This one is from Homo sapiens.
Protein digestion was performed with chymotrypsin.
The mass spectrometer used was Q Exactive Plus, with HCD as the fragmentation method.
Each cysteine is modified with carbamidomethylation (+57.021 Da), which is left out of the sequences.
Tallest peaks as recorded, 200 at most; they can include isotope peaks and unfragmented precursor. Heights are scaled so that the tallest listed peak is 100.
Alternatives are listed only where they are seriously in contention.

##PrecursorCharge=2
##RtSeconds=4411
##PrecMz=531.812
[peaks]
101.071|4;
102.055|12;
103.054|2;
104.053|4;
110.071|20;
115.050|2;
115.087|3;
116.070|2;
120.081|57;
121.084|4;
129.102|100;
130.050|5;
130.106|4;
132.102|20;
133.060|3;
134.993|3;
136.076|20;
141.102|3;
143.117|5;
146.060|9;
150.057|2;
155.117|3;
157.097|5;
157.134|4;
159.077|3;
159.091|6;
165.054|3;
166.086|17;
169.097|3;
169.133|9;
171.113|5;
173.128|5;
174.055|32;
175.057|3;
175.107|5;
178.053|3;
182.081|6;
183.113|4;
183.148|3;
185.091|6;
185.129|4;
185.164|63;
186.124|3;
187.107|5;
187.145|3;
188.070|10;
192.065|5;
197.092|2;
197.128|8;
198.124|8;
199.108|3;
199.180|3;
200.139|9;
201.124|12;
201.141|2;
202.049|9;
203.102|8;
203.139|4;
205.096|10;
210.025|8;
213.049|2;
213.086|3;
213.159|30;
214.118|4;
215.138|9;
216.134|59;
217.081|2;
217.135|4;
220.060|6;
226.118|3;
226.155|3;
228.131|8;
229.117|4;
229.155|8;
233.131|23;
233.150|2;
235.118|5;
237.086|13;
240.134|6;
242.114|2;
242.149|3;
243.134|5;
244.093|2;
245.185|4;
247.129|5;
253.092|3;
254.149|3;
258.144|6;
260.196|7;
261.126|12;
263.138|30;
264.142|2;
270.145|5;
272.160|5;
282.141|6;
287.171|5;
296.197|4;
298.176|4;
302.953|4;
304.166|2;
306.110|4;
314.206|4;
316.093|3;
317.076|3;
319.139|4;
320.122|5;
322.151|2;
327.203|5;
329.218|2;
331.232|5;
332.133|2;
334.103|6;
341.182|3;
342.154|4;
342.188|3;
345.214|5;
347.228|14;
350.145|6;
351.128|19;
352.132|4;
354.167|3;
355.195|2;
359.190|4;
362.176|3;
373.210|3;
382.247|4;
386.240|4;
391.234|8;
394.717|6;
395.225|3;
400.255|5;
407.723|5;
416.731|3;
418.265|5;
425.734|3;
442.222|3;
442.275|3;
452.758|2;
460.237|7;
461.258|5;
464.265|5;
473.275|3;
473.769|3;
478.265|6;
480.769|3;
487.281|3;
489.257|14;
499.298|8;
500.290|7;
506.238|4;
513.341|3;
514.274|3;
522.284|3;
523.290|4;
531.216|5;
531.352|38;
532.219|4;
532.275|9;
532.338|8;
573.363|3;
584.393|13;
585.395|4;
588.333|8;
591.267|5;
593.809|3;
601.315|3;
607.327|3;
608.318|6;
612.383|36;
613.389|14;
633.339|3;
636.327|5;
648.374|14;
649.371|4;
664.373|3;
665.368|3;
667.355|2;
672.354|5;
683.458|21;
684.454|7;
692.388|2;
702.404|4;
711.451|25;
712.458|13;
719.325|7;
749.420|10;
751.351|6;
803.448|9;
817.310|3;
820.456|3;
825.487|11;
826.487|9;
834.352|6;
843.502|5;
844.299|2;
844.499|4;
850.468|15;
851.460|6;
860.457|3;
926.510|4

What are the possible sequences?
* VLTTGLSKPF | 99%

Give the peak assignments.
imm. F 120.08, imm. F+i 121.08, y1 166.09, a2 185.16, b2 213.16, GLS-H2O internal 240.13, TGL-H2O internal 254.15, GLS internal 258.14, y2 263.14, y2+i 264.14, TGL internal 272.16, y5-H2O^2 287.17, b3-H2O 296.20, b3 314.21, LSK internal 329.22, TGLS internal 359.19, LTTG internal 373.21, GLSK internal 386.24, y3 391.23, y8-H2O^2 416.73, y8^2 425.73, y9-H2O^2 473.28, y9-NH3^2 473.77, y4 478.27, y6 648.37, y7 749.42, y8 850.47

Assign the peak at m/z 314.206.
You are looking at b3 at m/z 314.206, which corresponds to the first 3 residues (VLT), charge 1+.

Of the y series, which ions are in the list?
y1, y2, y3, y4, y6, y7 and y8.

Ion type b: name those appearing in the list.
b2 and b3.

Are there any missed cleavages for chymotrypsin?
2, namely after L2 and L6.